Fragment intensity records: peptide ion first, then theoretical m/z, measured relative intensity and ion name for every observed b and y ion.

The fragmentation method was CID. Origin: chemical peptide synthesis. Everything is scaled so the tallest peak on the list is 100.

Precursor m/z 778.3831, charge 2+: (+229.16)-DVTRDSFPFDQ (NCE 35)
345.197 / 2 = b1
409.172 / 4 = y3
452.240 / 1 = b6^2+
506.225 / 7 = y4
525.775 / 2 = b7^2+
574.301 / 2 = b8^2+
647.835 / 4 = b9^2+
653.293 / 1 = y5
705.349 / 100 = b10^2+
816.441 / 6 = b5
903.473 / 1 = b6
1050.542 / 7 = b7
1112.501 / 1 = y9
1211.569 / 3 = y10

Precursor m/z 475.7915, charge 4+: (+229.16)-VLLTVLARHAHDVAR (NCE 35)
173.116 / 2 = y3^2+
175.119 / 5 = y1
230.629 / 14 = y4^2+
246.156 / 2 = y2
299.159 / 20 = y5^2+
321.174 / 3 = y8^3+
329.239 / 10 = b1
334.677 / 12 = y6^2+
345.224 / 20 = y3
382.548 / 26 = y10^3+
403.207 / 7 = y7^2+
411.606 / 5 = b9^3+
415.571 / 30 = y11^3+
442.323 / 29 = b2
449.253 / 35 = y12^3+
460.251 / 60 = y4
481.257 / 5 = y8^2+
486.948 / 6 = y13^3+
516.776 / 78 = y9^2+
519.314 / 25 = b12^3+
524.642 / 3 = y14^3+
548.376 / 10 = b8^2+
552.337 / 9 = b13^3+
555.407 / 37 = b3
573.318 / 100 = y10^2+
576.016 / 8 = b14^3+
597.310 / 9 = y5
616.906 / 36 = b9^2+
622.852 / 38 = y11^2+
652.424 / 27 = b10^2+
656.454 / 30 = b4
668.347 / 2 = y6
673.376 / 34 = y12^2+
720.954 / 2 = b11^2+
729.918 / 2 = y13^2+
755.523 / 14 = b5
786.460 / 1 = y14^2+
805.406 / 2 = y7

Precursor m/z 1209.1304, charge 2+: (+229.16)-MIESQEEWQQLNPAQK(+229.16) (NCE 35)
361.211 / 3 = b1
376.276 / 14 = y1
474.295 / 9 = b2
504.334 / 12 = y2
575.371 / 7 = y3
603.337 / 19 = b3
671.377 / 2 = y9^2+
672.424 / 100 = y4
690.369 / 8 = b4
735.899 / 1 = y10^2+
786.467 / 56 = y5
800.420 / 5 = y11^2+
818.428 / 17 = b5
864.449 / 2 = y12^2+
899.551 / 25 = y6
907.965 / 1 = y13^2+
947.471 / 25 = b6
1027.610 / 18 = y7
1029.029 / 12 = y15^2+
1076.513 / 48 = b7
1155.668 / 19 = y8
1262.592 / 24 = b8
1341.748 / 16 = y9
1390.651 / 25 = b9
1470.790 / 10 = y10
1518.710 / 22 = b10
1599.833 / 7 = y11
1631.794 / 20 = b11
1727.891 / 2 = y12
1745.837 / 34 = b12
1814.923 / 7 = y13
1913.927 / 4 = b14
1943.966 / 3 = y14

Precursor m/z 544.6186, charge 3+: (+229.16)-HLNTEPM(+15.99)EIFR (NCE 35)
175.119 / 1 = y1
297.682 / 15 = b3^2+
322.187 / 3 = y2
348.206 / 12 = b4^2+
367.229 / 6 = b1
404.705 / 100 = y6^2+
412.727 / 45 = b5^2+
435.271 / 3 = y3
461.253 / 2 = b6^2+
480.313 / 8 = b2
519.750 / 3 = y8^2+
534.771 / 5 = b7^2+
564.314 / 6 = y4
594.356 / 9 = b3
599.292 / 4 = b8^2+
633.313 / 1 = y10^2+
655.834 / 1 = b9^2+
695.404 / 4 = b4
711.349 / 4 = y5
729.368 / 2 = b10^2+
808.402 / 66 = y6
824.446 / 27 = b5
937.445 / 2 = y7
1038.492 / 2 = y8

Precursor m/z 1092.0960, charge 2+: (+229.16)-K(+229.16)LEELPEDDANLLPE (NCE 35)
706.906 / 6 = b8^2+
764.419 / 8 = b9^2+
799.938 / 2 = b10^2+
856.959 / 25 = b11^2+
913.501 / 80 = b12^2+
958.597 / 2 = b4
970.043 / 100 = b13^2+
1071.681 / 5 = b5
1412.804 / 2 = b8
1939.079 / 2 = b13

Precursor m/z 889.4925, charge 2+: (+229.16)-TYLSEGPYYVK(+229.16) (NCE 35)
331.218 / 28 = b1
376.276 / 75 = y1
449.765 / 6 = y5^2+
475.344 / 41 = y2
478.276 / 1 = y6^2+
494.281 / 61 = b2
607.365 / 64 = b3
638.407 / 37 = y3
694.397 / 41 = b4
724.387 / 2 = y10^2+
801.471 / 7 = y4
823.440 / 85 = b5
880.461 / 66 = b6
898.524 / 29 = y5
955.545 / 100 = y6
977.514 / 2 = b7
1084.588 / 22 = y7
1140.578 / 15 = b8
1171.620 / 46 = y8
1284.704 / 14 = y9
1303.641 / 13 = b9
1402.709 / 13 = b10
1447.767 / 7 = y10

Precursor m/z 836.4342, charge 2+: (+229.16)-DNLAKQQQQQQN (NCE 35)
261.119 / 2 = y2
345.197 / 7 = b1
389.178 / 3 = y3
514.290 / 1 = b7^2+
517.237 / 5 = y4
572.324 / 8 = b3
578.320 / 4 = b8^2+
607.318 / 3 = y10^2+
642.349 / 8 = b9^2+
643.361 / 17 = b4
645.295 / 10 = y5
706.378 / 29 = b10^2+
770.407 / 100 = b11^2+
771.456 / 54 = b5
773.354 / 15 = y6
899.515 / 29 = b6
901.412 / 16 = y7
1027.573 / 30 = b7
1029.507 / 6 = y8
1100.544 / 3 = y9
1155.632 / 37 = b8
1283.691 / 35 = b9
1327.671 / 7 = y11
1411.749 / 13 = b10

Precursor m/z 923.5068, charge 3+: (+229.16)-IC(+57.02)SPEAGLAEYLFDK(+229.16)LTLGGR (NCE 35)
289.162 / 2 = y3
343.254 / 9 = b1
402.246 / 5 = y4
487.321 / 100 = y7^2+
503.285 / 17 = b2
544.835 / 4 = y8^2+
590.317 / 13 = b3
616.378 / 7 = y6
618.369 / 8 = y9^2+
674.911 / 7 = y10^2+
687.370 / 1 = b4
756.443 / 22 = y11^2+
816.412 / 25 = b5
820.964 / 8 = y12^2+
856.483 / 9 = y13^2+
887.449 / 17 = b6
913.025 / 4 = y14^2+
941.535 / 7 = y15^2+
944.471 / 24 = b7
973.636 / 18 = y7
977.054 / 28 = y16^2+
1041.575 / 2 = y17^2+
1057.555 / 12 = b8
1077.071 / 9 = b15^2+
1088.662 / 11 = y8
1090.102 / 27 = y18^2+
1128.592 / 7 = b9
1133.613 / 35 = b16^2+
1184.137 / 7 = b17^2+
1213.633 / 64 = y20^2+
1235.731 / 18 = y9
1240.679 / 8 = b18^2+
1257.635 / 18 = b10
1269.190 / 7 = b19^2+
1297.701 / 27 = b20^2+
1348.815 / 10 = y10
1420.698 / 5 = b11
1511.878 / 8 = y11
1533.782 / 5 = b12
1640.921 / 6 = y12
1680.850 / 2 = b13
1711.958 / 4 = y13
1795.877 / 41 = b14
1882.064 / 2 = y15

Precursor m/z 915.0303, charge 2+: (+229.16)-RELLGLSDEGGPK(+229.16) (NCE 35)
376.276 / 13 = y1
473.328 / 13 = y2
515.314 / 4 = b2
530.350 / 9 = y3
557.327 / 4 = b8^2+
587.371 / 35 = y4
716.414 / 70 = y5
741.482 / 4 = b4
798.503 / 4 = b5
1088.578 / 13 = y9
1113.646 / 100 = b8
1201.663 / 9 = y10
1242.689 / 17 = b9
1299.711 / 4 = b10
1314.747 / 9 = y11
1356.732 / 9 = b11
1443.789 / 9 = y12
1453.785 / 9 = b12